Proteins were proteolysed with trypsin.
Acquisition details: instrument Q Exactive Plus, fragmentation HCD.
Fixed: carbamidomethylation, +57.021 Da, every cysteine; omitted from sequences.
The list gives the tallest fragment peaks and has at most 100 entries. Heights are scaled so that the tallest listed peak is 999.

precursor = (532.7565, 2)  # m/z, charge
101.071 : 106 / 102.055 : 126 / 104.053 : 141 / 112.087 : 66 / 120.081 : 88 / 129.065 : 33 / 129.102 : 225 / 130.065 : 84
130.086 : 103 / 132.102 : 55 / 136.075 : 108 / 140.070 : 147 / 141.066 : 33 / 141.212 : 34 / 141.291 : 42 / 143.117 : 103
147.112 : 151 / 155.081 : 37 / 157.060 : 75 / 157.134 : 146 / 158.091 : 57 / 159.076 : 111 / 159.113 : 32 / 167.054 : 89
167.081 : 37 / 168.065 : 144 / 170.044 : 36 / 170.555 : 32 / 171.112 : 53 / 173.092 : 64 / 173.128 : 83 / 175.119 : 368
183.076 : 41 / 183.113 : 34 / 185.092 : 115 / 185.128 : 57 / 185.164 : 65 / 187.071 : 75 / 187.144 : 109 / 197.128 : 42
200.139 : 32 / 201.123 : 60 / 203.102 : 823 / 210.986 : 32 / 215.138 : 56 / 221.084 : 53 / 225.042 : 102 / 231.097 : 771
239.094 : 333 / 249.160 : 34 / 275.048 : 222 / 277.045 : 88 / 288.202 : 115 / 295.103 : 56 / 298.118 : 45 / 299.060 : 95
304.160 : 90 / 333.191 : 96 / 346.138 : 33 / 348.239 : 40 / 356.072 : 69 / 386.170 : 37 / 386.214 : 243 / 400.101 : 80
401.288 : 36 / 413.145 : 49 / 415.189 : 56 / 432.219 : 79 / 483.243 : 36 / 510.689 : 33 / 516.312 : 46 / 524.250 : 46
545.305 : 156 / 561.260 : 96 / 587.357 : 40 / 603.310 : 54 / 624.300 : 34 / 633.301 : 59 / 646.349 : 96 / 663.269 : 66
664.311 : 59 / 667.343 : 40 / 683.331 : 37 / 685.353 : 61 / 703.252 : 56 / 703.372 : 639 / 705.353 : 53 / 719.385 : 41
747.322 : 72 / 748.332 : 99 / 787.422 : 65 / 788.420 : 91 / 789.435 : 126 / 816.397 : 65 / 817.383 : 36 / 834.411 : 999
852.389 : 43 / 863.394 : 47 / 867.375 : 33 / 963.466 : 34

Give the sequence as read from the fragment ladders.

At charge 2+, a precursor m/z of 532.7565 gives a neutral mass of 1063.498 Da.

y ions in order from the C-terminus, measured from water plus a proton (19.018):
y1 175.119: +156.101 = R
y2 304.160: +129.041 = E
y3 432.219: +128.059 = Q
y4 545.305: +113.086 = L/I
y5 646.349: +101.044 = T
y6 703.372: +57.023 = G
y7 834.411: +131.039 = M
y8 963.466: +129.055 = E
Remaining mass between the last y ion and MH+: 101.04 = T

Matched peptide: TEMGTLQER. Calculated mass: 1063.497 Da. Telling L from I takes more than these masses.

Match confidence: confident
Annotation: 834.41: y7; 203.10: a2; 231.10: b2; 703.37: y6; 175.12: y1; 545.31: y4; 104.05: immonium M; 102.06: immonium E; 159.08: internal GT; 187.14: internal TL-28; 101.07: immonium Q; 646.35: y5; 304.16: y2; 432.22: y3; 112.09: immonium R-17; 816.40: y7-18; 685.35: y6-18; 158.09: y1-17; 415.19: y3-17; 215.14: internal TL; 197.13: internal TL-18; 817.38: y7-17; 963.47: y8; 141.07: internal GT-18